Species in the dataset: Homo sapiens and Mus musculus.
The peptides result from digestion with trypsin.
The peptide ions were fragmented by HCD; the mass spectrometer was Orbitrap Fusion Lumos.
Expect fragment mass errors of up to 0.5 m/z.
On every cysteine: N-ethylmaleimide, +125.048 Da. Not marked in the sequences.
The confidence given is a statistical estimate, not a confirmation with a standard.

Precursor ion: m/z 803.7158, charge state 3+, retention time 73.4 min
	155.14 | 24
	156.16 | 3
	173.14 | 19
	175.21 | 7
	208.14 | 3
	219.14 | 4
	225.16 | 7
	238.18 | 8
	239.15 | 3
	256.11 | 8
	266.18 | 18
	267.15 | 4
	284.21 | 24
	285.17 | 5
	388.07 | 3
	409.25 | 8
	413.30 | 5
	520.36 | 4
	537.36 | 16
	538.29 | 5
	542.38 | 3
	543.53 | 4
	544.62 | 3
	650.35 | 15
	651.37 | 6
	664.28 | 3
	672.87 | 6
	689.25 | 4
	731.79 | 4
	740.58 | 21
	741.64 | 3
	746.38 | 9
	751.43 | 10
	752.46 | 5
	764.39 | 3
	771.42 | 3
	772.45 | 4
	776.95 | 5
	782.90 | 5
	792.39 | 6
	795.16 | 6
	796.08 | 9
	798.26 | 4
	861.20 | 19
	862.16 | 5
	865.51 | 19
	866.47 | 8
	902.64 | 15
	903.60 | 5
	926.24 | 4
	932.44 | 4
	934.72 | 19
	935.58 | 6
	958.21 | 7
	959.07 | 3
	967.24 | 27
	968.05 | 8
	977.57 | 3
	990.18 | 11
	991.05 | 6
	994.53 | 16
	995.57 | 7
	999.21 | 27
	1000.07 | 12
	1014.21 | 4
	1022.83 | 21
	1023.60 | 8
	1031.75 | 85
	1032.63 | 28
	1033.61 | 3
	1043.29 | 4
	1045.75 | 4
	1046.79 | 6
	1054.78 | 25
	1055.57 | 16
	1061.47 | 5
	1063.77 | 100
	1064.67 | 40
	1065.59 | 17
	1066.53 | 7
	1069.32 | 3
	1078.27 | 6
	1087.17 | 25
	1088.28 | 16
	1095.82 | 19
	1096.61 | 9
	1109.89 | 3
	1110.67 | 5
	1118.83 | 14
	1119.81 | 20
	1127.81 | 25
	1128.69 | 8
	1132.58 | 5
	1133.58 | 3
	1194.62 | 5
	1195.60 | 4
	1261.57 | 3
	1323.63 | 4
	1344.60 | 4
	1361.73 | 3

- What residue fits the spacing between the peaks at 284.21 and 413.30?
  For a gap of 129.09, the match is glutamate (E), with residue mass 129.04.

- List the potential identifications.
  [Acetyl]-LQEEM[Oxidation]LQREEAENTLQSFR (probable, 85%); else anything else (unlikely, 15%)

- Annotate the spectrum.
  175.21  y(1)
256.11  a(2)
266.18  b(2)-H2O
284.21  b(2)
409.25  y(3)
413.30  b(3)
537.36  y(4)
538.29  y(4) iso1
542.38  b(4)
650.35  y(5)
651.37  y(5) iso1
672.87  b(10)++
689.25  b(5)
740.58  y(12)++
751.43  y(6)
752.46  y(6) iso1
861.20  y(14)++
865.51  y(7)
866.47  y(7) iso1
934.72  y(15)++
990.18  y(16)-H2O++
994.53  y(8)
995.57  y(8) iso1
999.21  y(16)++
1054.78  y(17)-H2O++
1063.77  y(17)++
1127.81  y(18)++
1194.62  y(10)
1195.60  y(10) iso1
1323.63  y(11)
1344.60  b(10)